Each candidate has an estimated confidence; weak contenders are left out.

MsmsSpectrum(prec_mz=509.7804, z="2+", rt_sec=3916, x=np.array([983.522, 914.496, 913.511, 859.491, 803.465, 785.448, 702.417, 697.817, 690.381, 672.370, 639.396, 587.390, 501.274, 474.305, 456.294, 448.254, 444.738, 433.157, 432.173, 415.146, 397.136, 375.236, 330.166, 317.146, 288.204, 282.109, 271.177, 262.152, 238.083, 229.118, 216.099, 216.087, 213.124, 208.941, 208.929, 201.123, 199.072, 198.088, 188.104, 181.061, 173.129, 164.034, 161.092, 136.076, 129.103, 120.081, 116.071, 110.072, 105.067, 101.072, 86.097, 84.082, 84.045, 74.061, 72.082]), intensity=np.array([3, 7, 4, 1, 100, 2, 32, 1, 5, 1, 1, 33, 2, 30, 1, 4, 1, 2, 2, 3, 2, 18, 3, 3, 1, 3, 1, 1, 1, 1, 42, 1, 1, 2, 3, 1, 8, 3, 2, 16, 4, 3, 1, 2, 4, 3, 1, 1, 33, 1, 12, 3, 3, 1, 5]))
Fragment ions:
* 288.204 = y2
* 375.236 = y3
* 474.305 = y4
* 587.390 = y5
* 702.417 = y6
* 803.465 = y7
* 216.099 = b2
* 317.146 = b3
* 432.173 = b4
* 271.177 = y2-NH3
* 456.294 = y4-H2O
* 785.448 = y7-H2O
* 913.511 = y8-H2O
* 914.496 = y8-NH3
* 198.088 = b2-H2O
* 199.072 = b2-NH3
* 415.146 = b4-NH3
* 188.104 = a2
* 501.274 = parent-NH3 2+
* 201.123 = internal-DL-CO
* 229.118 = internal-DL
* 330.166 = internal-TDL
* 72.082 = imm. V
* 74.061 = imm. T
* 84.045 = imm. Q-NH3
* 86.097 = imm. L/I
* 101.072 = imm. Q
Interpretation: SQTDLVSRL
Posterior probability: 99%
Other candidates: none
PTMs: none; Elemental formula: C42H75N13O16; Calculated monoisotopic mass: 1017.5455 Da; Error: +0.8 ppm; Bonds covered: 6 of 8; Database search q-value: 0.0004; Protein match: Tumor protein p53-inducible protein 11 (TP53I11, O14683); Position in protein: 14-22; Organism: Homo sapiens

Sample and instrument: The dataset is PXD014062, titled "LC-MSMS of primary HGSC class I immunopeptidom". In terms of species, the sample is from Homo sapiens. Recorded for this sample: material: ovarian tumor tissue; clinical group: high-grade serous ovarian carcinoma; extract: MHC class I immunoprecipitated peptides (W6/32). Enzyme field: none; sample not digested. Instrument for these spectra: Q Exactive HF.